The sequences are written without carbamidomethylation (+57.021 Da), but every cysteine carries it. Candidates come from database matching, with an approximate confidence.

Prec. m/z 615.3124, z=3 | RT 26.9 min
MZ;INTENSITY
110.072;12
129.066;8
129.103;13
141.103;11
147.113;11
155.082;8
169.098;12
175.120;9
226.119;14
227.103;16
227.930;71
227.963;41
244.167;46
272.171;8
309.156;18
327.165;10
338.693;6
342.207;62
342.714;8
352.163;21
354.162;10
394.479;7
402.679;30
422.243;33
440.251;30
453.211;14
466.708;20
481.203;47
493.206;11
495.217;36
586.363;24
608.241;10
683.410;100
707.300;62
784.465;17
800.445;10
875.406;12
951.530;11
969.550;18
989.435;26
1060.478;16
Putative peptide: VN[Deamidated]HEPEPAGGATPGATIPK
Certainty: 0.95
PTMs: deamidation on N2; Formula: C80H126N22O28; Monoisotopic mass: 1842.9112 Da; Error: +2.3 ppm; Intensity explained: 75%; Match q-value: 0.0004; Neutral mass: 1842.915 Da; Residues the ladder does not order: V1-H3, P5-E6, G14-I17
Assignments:
y7+ 683.410
y7++ 342.207
b6+ 707.300
b4+ 481.203
y2+ 244.167
b10++ 495.217
b7++ 402.679
internal PGATI 440.251
b10+ 989.435
y6+ 586.363
b3+ 352.163
b9++ 466.708
y11+ 969.550
y8+ 784.465
internal EP 227.103
b11+ 1060.478
a4+ 453.211
internal PAG 226.119
y1-H2O+ 129.103
immonium H 110.072
internal PA 169.098
b8+ 875.406
y1+ 147.113
y11-H2O+ 951.530
internal HEPE 493.206
internal PA-CO 141.103
internal GATP 327.165
internal PG 155.082
internal AG 129.066

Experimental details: The study covers Mus musculus and Heterocephalus glaber. enzyme=trypsin. Fragmentation by HCD; spectra measured on Orbitrap Exploris 480.